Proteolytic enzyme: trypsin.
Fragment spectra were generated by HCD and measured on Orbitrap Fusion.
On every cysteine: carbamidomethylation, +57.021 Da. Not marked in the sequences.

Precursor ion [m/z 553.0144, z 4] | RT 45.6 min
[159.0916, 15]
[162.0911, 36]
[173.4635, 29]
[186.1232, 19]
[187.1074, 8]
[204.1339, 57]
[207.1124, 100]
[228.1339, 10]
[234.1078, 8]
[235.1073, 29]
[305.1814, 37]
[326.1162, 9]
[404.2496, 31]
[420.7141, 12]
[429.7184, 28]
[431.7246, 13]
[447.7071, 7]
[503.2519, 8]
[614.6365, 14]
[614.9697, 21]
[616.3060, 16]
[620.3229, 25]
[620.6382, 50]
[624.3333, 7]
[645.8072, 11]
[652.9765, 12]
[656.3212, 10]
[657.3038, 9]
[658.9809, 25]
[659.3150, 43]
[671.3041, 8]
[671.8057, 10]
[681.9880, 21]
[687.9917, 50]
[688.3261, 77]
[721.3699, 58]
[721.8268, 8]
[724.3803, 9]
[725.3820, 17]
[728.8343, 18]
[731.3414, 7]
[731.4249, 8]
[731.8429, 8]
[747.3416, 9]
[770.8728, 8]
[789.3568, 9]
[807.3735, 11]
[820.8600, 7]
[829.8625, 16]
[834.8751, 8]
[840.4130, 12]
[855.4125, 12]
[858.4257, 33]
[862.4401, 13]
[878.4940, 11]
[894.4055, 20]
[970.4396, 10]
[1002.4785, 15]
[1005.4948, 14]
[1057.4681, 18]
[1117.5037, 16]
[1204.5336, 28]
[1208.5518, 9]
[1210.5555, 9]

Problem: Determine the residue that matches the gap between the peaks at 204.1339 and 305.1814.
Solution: Gap 101.0475: threonine (T), residue mass 101.0477.

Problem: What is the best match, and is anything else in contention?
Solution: FSDYRPQFYFHTTDVTGK, very high

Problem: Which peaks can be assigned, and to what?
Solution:
204.1339,y2
305.1814,y3
404.2496,y4
620.3229,y6
721.3699,y7
858.4257,y8
429.7184,y8++
1005.4948,y9
503.2519,y9++
770.8728,y13++
620.6382,y15+++
658.9809,y16+++
687.9917,y17+++
235.1073,b2
894.4055,b7
447.7071,b7++
1204.5336,b9
186.1232,y2-H2O
187.1074,y2-NH3
840.4130,y8-H2O
420.7141,y8-H2O++
207.1124,a2
659.3150,y16+++ 13C
688.3261,y17+++ 13C

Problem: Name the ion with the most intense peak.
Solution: At m/z 207.1124: a2, corresponding to the first 2 residues (FS), charge 1+, minus CO.

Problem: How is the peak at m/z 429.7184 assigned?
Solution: m/z 429.7184 represents y8++, namely the last 8 residues (HTTDVTGK), charge 2+.

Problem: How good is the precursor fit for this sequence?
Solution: Using the theoretical m/z of 553.0142, one obtains an error of +0.4 ppm.